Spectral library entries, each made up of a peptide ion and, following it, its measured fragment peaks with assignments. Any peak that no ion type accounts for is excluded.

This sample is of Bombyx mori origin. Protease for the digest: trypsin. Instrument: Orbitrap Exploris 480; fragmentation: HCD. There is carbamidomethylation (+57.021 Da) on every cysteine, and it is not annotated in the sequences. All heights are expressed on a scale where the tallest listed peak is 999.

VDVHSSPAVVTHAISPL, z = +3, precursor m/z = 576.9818
```
211.145(176) = y2-H2O+
229.155(999) = y2+
310.153(96) = internal-THA
316.187(165) = y3+
338.182(115) = internal-VTH
409.221(114) = internal-VTHA
423.236(114) = a4+
451.231(151) = b4+
538.263(102) = b5+
606.311(195) = b12-H2O++
607.291(126) = b6-H2O+
615.324(157) = b12++
625.298(148) = b6+
650.839(358) = b13++
741.888(179) = b15-H2O++
750.895(73) = b15++
793.396(239) = b8+
892.447(233) = b9+
991.519(80) = b10+
1074.560(146) = b11-H2O+
1092.563(191) = b11+
```
Reliability: very strong, 99%